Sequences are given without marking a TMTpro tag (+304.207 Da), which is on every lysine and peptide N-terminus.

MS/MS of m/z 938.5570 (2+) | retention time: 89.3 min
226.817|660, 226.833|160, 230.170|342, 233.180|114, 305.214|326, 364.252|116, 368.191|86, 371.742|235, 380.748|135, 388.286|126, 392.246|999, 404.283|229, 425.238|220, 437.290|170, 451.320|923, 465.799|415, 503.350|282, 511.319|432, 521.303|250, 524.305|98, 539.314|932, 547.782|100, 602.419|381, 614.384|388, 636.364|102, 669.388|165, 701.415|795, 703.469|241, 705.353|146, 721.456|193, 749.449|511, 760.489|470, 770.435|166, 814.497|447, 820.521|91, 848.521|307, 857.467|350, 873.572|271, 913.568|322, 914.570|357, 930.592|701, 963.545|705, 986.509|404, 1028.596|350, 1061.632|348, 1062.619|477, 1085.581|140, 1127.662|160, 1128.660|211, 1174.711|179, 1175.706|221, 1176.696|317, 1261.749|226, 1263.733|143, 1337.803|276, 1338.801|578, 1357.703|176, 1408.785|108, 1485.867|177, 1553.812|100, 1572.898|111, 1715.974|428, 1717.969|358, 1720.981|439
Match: SFPIVDVLSYK
Estimated confidence: 99%
Mods: only the fixed ones | Elemental formula: C77[13C]14H144N14[15N]4O23 | Calculated monoisotopic mass: 1875.1003 Da | Cleavages seen: 10 of 10 | Protein: LPS biosynthesis protein WbpG (wbpG, Q6MME4) | Organism: Bdellovibrio bacteriovorus | Order not fixed by the main ion series: none
Annotated peaks:
m/z 451.32: y1+ +K
m/z 614.38: y2+ +Y
m/z 701.42: y3+ +S
m/z 814.50: y4+ +L
m/z 913.57: y5+ +V
m/z 1028.60: y6+ +D
m/z 1127.66: y7+ +V
m/z 1337.80: y9+ +PI
m/z 392.25: b1+ +S
m/z 539.31: b2+ +F
m/z 636.36: b3+ +P
m/z 749.45: b4+ +I
m/z 848.52: b5+ +V
m/z 963.55: b6+ +D
m/z 1062.62: b7+ +V
m/z 1175.71: b8+ +L
m/z 521.30: b2-H2O+
m/z 364.25: a1+
m/z 511.32: a2+
m/z 721.46: a4+
m/z 820.52: a5+
m/z 425.24: int. PIVD
m/z 524.31: int. PIVDV
m/z 305.21: intact tag
m/z 914.57: y5+ M+1
m/z 1128.66: y7+ M+1

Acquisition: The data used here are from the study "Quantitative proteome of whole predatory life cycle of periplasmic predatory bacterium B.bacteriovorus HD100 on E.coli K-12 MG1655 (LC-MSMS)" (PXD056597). This one is from Bdellovibrio bacteriovorus HD100. Digested with trypsin. Which instrument? Orbitrap Fusion Lumos.